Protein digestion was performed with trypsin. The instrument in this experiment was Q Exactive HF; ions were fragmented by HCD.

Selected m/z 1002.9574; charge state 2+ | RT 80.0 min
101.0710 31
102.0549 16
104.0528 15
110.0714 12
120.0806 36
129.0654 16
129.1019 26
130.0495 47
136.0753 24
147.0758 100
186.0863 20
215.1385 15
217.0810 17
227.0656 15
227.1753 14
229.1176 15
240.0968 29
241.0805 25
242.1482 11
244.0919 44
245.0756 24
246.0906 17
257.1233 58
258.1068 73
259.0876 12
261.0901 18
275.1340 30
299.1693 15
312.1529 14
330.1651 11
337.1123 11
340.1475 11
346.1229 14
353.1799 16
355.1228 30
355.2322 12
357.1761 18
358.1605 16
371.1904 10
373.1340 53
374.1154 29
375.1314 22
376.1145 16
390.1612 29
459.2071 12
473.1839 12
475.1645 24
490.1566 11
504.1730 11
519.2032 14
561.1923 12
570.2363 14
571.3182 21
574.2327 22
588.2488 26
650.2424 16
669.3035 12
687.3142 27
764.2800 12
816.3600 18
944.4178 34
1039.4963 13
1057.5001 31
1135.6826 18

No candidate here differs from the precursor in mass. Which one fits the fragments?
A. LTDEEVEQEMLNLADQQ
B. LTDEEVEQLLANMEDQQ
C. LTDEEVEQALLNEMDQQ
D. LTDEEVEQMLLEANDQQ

LTDEEVEQLLANMEDQQ (B).

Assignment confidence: 99%
Interpreted peaks:
147.0758 → y1 +Q
275.1340 → y2 +Q
390.1612 → y3 +D
519.2032 → y4 +E
650.2424 → y5 +M
764.2800 → y6 +N
215.1385 → b2 +LT
330.1651 → b3 +D
459.2071 → b4 +E
588.2488 → b5 +E
687.3142 → b6 +V
816.3600 → b7 +E
944.4178 → b8 +Q
1057.5001 → b9 +L
129.0654 → y1-H2O
130.0495 → y1-NH3
257.1233 → y2-H2O
258.1068 → y2-NH3
373.1340 → y3-NH3
312.1529 → b3-H2O
570.2363 → b5-H2O
669.3035 → b6-H2O
1039.4963 → b9-H2O
186.0863 → internal AN
217.0810 → internal TD
227.0656 → internal DE-H2O
227.1753 → internal LL
229.1176 → internal EV
242.1482 → internal QL
244.0919 → internal DQ
245.0756 → internal DE
246.0906 → internal NM
261.0901 → internal ME
299.1693 → internal LAN
340.1475 → internal EEV-H2O
346.1229 → internal TDE
353.1799 → internal EQL-H2O
355.2322 → internal QLL
357.1761 → internal VEQ
358.1605 → internal EEV
371.1904 → internal EQL
374.1154 → internal DEE
375.1314 → internal NME
376.1145 → internal MED
473.1839 → internal DEEV
475.1645 → internal TDEE
490.1566 → internal NMED
504.1730 → internal MEDQ
101.0710 → Imm-Q
102.0549 → Imm-E
104.0528 → Imm-M